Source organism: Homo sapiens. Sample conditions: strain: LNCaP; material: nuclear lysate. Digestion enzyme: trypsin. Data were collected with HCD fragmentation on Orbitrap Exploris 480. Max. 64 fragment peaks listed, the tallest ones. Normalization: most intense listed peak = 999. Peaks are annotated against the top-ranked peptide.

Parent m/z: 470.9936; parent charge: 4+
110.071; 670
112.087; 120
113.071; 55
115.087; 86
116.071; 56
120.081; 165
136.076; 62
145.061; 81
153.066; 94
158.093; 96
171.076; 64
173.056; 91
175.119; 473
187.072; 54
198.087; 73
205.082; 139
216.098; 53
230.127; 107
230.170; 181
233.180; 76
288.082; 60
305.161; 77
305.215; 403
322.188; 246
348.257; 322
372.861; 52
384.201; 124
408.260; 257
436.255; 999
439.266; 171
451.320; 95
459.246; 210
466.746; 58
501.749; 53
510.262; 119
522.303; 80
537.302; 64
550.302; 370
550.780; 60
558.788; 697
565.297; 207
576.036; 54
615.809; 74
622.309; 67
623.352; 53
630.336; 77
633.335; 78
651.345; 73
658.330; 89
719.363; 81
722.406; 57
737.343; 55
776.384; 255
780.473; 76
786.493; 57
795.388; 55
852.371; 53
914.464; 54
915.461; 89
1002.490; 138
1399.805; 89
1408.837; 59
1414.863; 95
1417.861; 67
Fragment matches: y1 +R at 175.12 | y2 +F at 322.19 | y3 +H at 459.25 | y3^2+ at 230.13 | y4 +Y at 622.31 | y5 +P at 719.36 | y6 +G at 776.38 | y7^2+ +R at 466.75 | y8^2+ +S at 510.26 | y9^2+ +P at 558.79 | y9^3+ at 372.86 | y10^2+ +N at 615.81 | b1 +(tmtpro)-M at 436.26 | b2 +N at 550.30 | b3 +T at 651.35 | y1-NH3 at 158.09 | y2-NH3 at 305.16 | y7-NH3 at 915.46 | y8-NH3 at 1002.49 | y8-NH3^2+ at 501.75 | b3-H2O at 633.34 | a1 at 408.26 | a2 at 522.30 | a3 at 623.35 | int NT-H2O at 198.09 | int NT at 216.10 | int PSRGPY at 658.33 | immonium H at 110.07 | immonium R-NH3 at 112.09 | immonium F at 120.08 | immonium Y at 136.08 | tag ion at 305.22
Assignment: (tmtpro)-MNTNPSRGPYHFR (confident, 99%)
Calculated mass: 1879.9436 Da
Explained intensity: 69%
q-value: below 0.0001
Source protein: Large ribosomal subunit protein uL13 (RPL13A, P40429)
Residues: 62-74
Order not fixed by the main ion series: none